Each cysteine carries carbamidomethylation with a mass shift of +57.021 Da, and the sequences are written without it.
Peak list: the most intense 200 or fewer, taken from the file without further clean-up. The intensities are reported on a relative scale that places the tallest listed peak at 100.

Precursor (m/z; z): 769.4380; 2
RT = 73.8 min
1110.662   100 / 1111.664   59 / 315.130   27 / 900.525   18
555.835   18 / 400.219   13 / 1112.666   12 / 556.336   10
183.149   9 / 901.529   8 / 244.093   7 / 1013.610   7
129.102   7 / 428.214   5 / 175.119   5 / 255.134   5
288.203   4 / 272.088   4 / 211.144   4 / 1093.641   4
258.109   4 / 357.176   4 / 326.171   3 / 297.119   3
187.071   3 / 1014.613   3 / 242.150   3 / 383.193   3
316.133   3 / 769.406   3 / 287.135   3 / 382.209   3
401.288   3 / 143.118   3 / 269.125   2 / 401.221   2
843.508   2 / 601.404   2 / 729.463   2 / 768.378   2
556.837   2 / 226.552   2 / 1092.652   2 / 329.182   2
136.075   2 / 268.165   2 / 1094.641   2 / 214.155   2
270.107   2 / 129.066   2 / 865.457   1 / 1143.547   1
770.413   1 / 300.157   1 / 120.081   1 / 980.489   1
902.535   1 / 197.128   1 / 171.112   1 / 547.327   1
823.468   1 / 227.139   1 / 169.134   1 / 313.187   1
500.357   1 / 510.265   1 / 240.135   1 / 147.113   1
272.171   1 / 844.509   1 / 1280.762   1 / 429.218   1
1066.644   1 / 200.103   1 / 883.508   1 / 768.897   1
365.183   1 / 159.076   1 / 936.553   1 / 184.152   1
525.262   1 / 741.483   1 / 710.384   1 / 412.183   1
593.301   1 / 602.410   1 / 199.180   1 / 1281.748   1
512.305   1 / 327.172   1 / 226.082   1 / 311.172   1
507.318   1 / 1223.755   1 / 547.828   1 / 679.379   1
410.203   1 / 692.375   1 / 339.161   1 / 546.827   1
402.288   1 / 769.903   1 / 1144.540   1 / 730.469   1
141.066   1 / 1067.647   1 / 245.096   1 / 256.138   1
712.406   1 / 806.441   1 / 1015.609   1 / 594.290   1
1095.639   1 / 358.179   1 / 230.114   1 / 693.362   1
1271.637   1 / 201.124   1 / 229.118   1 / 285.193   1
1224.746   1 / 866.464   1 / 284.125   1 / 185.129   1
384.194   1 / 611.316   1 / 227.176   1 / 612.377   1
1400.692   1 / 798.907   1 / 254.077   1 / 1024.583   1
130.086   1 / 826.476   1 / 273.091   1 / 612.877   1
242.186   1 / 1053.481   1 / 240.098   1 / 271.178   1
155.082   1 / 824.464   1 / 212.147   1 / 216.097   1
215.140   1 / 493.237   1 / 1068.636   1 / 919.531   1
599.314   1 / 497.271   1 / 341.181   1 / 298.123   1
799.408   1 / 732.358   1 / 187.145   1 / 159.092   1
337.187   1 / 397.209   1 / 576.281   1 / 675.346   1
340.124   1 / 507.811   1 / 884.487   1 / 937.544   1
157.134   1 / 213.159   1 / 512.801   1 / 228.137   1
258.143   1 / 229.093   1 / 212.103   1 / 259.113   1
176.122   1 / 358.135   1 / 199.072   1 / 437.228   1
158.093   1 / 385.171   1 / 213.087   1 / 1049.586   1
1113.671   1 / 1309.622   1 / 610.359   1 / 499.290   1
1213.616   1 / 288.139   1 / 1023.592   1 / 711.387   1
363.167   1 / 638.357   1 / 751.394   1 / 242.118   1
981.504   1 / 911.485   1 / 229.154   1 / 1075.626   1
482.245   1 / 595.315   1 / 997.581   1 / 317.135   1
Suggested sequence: ADAGIPLGNQTVLLR
Est. probability: 0.99
Formula: C67H116N20O21
Intensity explained: 81%
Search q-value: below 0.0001
Specificity: one end was not made by the enzyme
What each peak is: [(175.119, "y1"), (288.203, "y2"), (401.288, "y3"), (500.357, "y4"), (601.404, "y5"), (729.463, "y6"), (843.508, "y7"), (900.525, "y8"), (1013.610, "y9"), (1110.662, "y10"), (555.835, "y10^2"), (1223.755, "y11"), (612.377, "y11^2"), (1280.762, "y12"), (187.071, "b2"), (258.109, "b3"), (315.130, "b4"), (428.214, "b5"), (525.262, "b6"), (158.093, "y1-NH3"), (271.178, "y2-NH3"), (826.476, "y7-NH3"), (883.508, "y8-NH3"), (1092.652, "y10-H2O"), (1093.641, "y10-NH3"), (546.827, "y10-H2O^2"), (547.327, "y10-NH3^2"), (240.098, "b3-H2O"), (297.119, "b4-H2O"), (410.203, "b5-H2O"), (159.076, "a2"), (230.114, "a3"), (287.135, "a4"), (400.219, "a5"), (497.271, "a6"), (129.066, "int(AG)"), (143.118, "int(GI-CO)"), (171.112, "int(GI)"), (183.149, "int(IP-CO)"), (199.180, "int(LL-CO)"), (201.124, "int(TV)"), (211.144, "int(IP)"), (213.159, "int(VL)"), (227.176, "int(LL)"), (242.150, "int(AGI)"), (244.093, "int(DAG)"), (268.165, "int(GIP)"), (311.172, "int(QTV-H2O)"), (329.182, "int(QTV)"), (357.176, "int(DAGI)"), (382.209, "int(PLGN)"), (510.265, "int(PLGNQ)"), (611.316, "int(PLGNQT)"), (176.122, "y1 iso1"), (184.152, "int(IP-CO) iso1"), (212.147, "int(IP) iso1"), (245.096, "int(DAG) iso1"), (259.113, "b3 iso1"), (288.139, "a4 iso1"), (298.123, "b4-H2O iso1"), (316.133, "b4 iso1"), (317.135, "b4 iso2"), (358.179, "int(DAGI) iso1"), (401.221, "a5 iso1"), (402.288, "y3 iso1"), (429.218, "b5 iso1"), (547.828, "y10-NH3^2 iso1"), (556.336, "y10^2 iso1"), (556.837, "y10^2 iso2"), (602.410, "y5 iso1"), (612.877, "y11^2 iso1"), (730.469, "y6 iso1"), (844.509, "y7 iso1"), (901.529, "y8 iso1"), (902.535, "y8 iso2"), (1014.613, "y9 iso1"), (1015.609, "y9 iso2"), (1094.641, "y10-NH3 iso1"), (1095.639, "y10-NH3 iso2"), (1111.664, "y10 iso1"), (1112.666, "y10 iso2"), (1113.671, "y10 iso3")]

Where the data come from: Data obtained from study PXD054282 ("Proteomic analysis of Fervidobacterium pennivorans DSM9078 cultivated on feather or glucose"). The sample was obtained from Fervidobacterium pennivorans DSM 9078. Recorded for this sample: strain: DSM 9078; genome: CP003260. Proteins were subjected to digestion with trypsin. MS instrument: Orbitrap Exploris 480.